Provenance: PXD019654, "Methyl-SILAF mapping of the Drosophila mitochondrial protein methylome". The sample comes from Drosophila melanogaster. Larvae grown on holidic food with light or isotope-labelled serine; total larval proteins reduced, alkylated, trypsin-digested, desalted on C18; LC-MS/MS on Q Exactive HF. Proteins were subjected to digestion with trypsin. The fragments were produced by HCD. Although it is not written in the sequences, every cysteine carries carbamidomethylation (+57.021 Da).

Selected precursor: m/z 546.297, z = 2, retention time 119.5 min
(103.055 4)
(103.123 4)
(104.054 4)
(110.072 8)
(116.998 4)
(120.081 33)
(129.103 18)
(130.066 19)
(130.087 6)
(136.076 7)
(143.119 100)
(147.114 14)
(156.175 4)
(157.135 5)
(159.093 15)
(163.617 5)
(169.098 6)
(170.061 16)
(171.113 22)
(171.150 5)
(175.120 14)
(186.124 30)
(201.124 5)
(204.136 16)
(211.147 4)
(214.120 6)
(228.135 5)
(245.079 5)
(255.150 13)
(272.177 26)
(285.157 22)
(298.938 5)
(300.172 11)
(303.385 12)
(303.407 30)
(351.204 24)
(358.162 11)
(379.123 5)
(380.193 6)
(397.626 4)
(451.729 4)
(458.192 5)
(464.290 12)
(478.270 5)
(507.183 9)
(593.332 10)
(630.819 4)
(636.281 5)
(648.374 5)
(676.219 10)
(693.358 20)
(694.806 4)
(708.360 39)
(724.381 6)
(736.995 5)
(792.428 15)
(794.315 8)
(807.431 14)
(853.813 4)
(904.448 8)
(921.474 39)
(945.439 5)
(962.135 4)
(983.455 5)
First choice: GINVDELFGK [90%]
PTMs: none
Formula: C49H78N12O16
Calculated mass: 1090.5659 Da
Matched intensity: 55%
Neutral mass: 1090.579 Da
Order not fixed by the main ion series: G1-I2
Assigned peaks: 120.081 (F immonium); 129.103 (y(1)-H2O); 130.087 (y(1)-NH3); 143.119 (a(2)); 147.114 (y(1)); 171.113 (b(2)); 186.124 (y(2)-H2O); 204.136 (y(2)); 214.120 (NV internal); 228.135 (IN internal); 245.079 (DE internal); 285.157 (b(3)); 351.204 (y(3)); 358.162 (DEL internal); 458.192 (NVDE internal); 464.290 (y(4)); 593.332 (y(5)); 708.360 (y(6)); 807.431 (y(7)); 904.448 (y(8)-NH3); 921.474 (y(8))